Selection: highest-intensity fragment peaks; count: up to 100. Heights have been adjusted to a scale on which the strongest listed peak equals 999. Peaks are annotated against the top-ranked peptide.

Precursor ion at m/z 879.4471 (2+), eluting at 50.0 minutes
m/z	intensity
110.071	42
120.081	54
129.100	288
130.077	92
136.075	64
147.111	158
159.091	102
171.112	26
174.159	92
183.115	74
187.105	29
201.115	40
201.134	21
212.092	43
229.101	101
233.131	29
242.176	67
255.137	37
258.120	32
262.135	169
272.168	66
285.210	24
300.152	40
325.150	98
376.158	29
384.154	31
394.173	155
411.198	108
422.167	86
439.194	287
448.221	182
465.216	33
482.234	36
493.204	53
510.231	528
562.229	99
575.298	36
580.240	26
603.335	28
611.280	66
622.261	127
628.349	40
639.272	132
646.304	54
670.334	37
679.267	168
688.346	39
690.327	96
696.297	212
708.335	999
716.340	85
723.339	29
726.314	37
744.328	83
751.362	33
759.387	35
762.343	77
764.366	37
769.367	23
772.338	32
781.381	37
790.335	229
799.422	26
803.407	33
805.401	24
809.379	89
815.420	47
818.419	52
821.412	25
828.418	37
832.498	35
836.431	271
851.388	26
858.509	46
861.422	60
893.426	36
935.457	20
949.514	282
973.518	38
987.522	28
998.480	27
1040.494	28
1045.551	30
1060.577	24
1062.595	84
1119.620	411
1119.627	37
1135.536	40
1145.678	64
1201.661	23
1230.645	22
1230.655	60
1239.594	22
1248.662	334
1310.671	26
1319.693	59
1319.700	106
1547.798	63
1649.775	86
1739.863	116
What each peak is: {"y1 +K": 147.111, "y3 +WD": 448.221, "y4 +Y": 611.280, "y5 +P": 708.335, "y6 +K": 836.431, "y7 +L": 949.514, "y8 +I": 1062.595, "y9 +G": 1119.620, "y10 +E": 1248.662, "y11 +A": 1319.700, "y13 +NN": 1547.798, "b3 +(pyro)-QVN": 325.150, "b4 +N": 439.194, "b5 +A": 510.231, "b6 +E": 639.272, "b7 +G": 696.297, "b8 +I": 809.379, "b12": 1310.671, "y5-H2O": 690.327, "y6-H2O": 818.419, "y10-H2O": 1230.655, "y14-NH3++": 815.420, "b4-NH3": 422.167, "b5-NH3": 493.204, "b7-NH3": 679.267, "a2": 183.115, "a4": 411.198, "a5": 482.234, "a8": 781.381, "GI internal": 171.112, "PYWD internal": 562.229, "KPYW internal": 575.298, "Imm-Y": 136.075, "Imm-W": 159.091}
Sequences that fit:
* (pyro)-QVNNAEGILKPYWDK: almost certain, 99%
Calculated mass: 1756.8784 Da; Error: +0.7 ppm; Share of listed intensity explained: 60%; Cleavages seen: 12 of 14; Precursor neutral mass: 1756.880 Da

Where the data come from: The proteins were cleaved with trypsin.